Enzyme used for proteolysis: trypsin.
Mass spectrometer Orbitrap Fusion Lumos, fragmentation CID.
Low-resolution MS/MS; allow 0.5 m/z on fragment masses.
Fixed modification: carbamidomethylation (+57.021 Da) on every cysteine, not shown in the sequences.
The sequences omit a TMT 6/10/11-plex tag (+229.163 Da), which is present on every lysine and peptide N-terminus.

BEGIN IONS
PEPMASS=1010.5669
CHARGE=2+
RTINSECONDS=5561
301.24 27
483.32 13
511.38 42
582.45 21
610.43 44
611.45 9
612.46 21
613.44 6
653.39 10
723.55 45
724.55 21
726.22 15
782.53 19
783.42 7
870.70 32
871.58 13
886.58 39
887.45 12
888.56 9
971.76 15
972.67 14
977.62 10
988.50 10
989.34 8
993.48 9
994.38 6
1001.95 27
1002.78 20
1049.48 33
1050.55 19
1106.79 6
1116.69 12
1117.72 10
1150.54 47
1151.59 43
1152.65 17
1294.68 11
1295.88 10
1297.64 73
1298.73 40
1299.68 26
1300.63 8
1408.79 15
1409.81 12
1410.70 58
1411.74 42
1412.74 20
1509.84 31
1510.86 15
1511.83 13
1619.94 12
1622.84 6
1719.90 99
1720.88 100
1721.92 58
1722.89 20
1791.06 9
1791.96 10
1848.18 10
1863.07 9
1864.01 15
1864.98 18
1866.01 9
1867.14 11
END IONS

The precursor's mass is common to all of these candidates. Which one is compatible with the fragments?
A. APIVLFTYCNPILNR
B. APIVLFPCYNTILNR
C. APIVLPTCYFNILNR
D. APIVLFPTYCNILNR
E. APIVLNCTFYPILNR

A, peptide APIVLFTYCNPILNR. Counting the matched b and y ions gives 18 for A, 11 for B, 9 for C, 11 for D and 11 for E.

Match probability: 0.99
Peak identities: {"301.24": "b1", "483.32": "a3", "511.38": "b3", "582.45": "a4", "610.43": "b4", "611.45": "b4+i", "612.46": "y5", "613.44": "y5+i", "723.55": "b5", "724.55": "b5+i", "870.70": "b6", "871.58": "b6+i", "886.58": "y7", "887.45": "y7+i", "971.76": "b7", "1049.48": "y8", "1050.55": "y8+i", "1106.79": "a8", "1116.69": "b8-H2O", "1117.72": "b8-H2O+i", "1150.54": "y9", "1151.59": "y9+i", "1294.68": "b9", "1297.64": "y10", "1298.73": "y10+i", "1408.79": "b10", "1409.81": "b10+i", "1410.70": "y11", "1411.74": "y11+i", "1509.84": "y12", "1510.86": "y12+i", "1622.84": "y13", "1719.90": "y14", "1720.88": "y14+i"}